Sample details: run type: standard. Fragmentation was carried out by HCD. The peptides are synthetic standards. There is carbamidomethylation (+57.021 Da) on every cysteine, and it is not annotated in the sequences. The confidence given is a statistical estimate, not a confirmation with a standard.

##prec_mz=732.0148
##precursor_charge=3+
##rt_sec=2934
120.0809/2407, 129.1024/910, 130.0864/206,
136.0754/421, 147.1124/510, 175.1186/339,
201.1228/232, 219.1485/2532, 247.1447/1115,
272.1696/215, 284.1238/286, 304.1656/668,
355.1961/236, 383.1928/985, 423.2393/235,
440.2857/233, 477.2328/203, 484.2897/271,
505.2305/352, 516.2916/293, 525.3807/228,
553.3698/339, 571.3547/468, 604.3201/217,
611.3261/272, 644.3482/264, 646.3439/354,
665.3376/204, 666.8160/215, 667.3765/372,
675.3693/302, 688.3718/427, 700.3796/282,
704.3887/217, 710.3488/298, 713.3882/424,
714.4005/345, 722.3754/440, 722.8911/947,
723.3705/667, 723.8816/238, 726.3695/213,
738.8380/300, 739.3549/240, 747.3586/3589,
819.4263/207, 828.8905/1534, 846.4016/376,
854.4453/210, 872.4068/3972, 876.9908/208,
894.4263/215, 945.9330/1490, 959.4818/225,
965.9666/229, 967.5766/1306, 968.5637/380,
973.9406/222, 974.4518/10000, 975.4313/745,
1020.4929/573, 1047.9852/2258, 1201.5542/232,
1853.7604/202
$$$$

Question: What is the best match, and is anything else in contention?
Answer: VFGFSYPWCRSYQPFPR - 99%

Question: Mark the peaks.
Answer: 120.0809 -> imm(F) | 136.0754 -> imm(Y) | 175.1186 -> y1 | 219.1485 -> a2 | 247.1447 -> b2 | 272.1696 -> y2 | 304.1656 -> b3 | 516.2916 -> y4 | 644.3482 -> y5 | 738.8380 -> y11-NH3^2+ | 747.3586 -> y11^2+ | 828.8905 -> y12^2+ | 872.4068 -> y13^2+ | 945.9330 -> y14^2+ | 974.4518 -> y15^2+ | 1047.9852 -> y16^2+